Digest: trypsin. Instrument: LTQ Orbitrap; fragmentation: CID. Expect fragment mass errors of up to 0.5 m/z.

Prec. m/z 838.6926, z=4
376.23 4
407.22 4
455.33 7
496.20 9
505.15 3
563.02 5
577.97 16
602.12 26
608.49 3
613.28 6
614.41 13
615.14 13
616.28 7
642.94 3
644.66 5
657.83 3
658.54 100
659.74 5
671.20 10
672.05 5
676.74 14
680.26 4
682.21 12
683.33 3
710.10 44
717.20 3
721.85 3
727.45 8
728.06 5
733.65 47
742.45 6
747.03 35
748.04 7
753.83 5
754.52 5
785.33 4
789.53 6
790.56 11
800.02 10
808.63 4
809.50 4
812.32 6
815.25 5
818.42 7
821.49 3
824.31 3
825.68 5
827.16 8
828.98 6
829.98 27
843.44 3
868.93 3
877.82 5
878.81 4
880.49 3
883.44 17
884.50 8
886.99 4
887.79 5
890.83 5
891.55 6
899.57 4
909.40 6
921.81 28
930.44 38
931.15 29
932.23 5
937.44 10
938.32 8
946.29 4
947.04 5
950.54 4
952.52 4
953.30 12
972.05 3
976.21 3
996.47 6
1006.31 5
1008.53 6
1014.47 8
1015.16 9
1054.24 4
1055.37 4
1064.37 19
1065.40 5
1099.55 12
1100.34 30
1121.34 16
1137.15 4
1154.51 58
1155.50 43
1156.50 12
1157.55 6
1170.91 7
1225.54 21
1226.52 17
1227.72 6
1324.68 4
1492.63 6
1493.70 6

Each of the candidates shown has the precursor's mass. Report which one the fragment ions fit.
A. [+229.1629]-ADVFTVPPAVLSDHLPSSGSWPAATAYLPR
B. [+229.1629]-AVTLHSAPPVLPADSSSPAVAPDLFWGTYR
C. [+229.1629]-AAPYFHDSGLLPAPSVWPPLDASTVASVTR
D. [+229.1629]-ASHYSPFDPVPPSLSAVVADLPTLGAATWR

The answer is B. Matched b and y ion counts: 5 for A, 27 for B, 11 for C and 2 for D.

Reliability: confident, 99%
Marked peaks: 496.20: y4 | 682.21: y5 | 1154.51: y9 | 577.97: y9 2+ | 1225.54: y10 | 1324.68: y11 | 1492.63: y13 | 747.03: y13 2+ | 790.56: y14 2+ | 614.41: b4 | 909.40: b7 | 602.12: b10 2+ | 658.54: b11 2+ | 800.02: b14 2+ | 843.44: b15 2+ | 886.99: b16 2+ | 930.44: b17 2+ | 1014.47: b19 2+ | 1064.37: b20 2+ | 1099.55: b21 2+ | 683.33: y5 isotope | 1155.50: y9 isotope | 1226.52: y10 isotope | 1493.70: y13 isotope